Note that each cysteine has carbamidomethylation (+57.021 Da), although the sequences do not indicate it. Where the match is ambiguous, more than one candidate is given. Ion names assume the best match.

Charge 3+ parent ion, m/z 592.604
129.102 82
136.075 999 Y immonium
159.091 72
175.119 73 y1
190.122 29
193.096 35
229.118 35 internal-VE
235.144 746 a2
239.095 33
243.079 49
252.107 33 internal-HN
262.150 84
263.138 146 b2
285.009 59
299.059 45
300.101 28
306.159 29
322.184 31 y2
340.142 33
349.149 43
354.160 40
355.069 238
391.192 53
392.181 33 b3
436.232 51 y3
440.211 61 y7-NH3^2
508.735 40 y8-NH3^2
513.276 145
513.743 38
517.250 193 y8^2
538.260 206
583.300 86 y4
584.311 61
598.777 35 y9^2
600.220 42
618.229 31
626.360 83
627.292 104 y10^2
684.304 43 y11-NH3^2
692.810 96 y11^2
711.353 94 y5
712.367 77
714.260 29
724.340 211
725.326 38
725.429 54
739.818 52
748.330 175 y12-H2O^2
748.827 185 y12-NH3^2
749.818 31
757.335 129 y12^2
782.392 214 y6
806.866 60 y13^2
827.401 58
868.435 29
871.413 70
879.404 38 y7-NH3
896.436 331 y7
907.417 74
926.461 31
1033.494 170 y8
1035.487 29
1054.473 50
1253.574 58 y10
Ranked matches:
#1 YVEMGYHNAQFNFR, probability 99%
Mods: none | Chemical formula: C81H110N22O22S | Cleavages seen: 13 of 13 | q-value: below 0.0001 | Protein match: CotJC protein (BATR1942_10415, A0ABM5LYM1) | Protein's organism: Bacillus atrophaeus | Order not fixed by the main ion series: none

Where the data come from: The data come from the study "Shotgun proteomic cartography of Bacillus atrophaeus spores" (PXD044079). The sample was prepared from Bacillus atrophaeus ATCC 9372. Recorded for this sample: strain: ATCC 9372; material: spores; extract: SDS-PAGE single band, trypsin digest. Proteins were subjected to digestion with trypsin. Spectrometer: Q Exactive HF.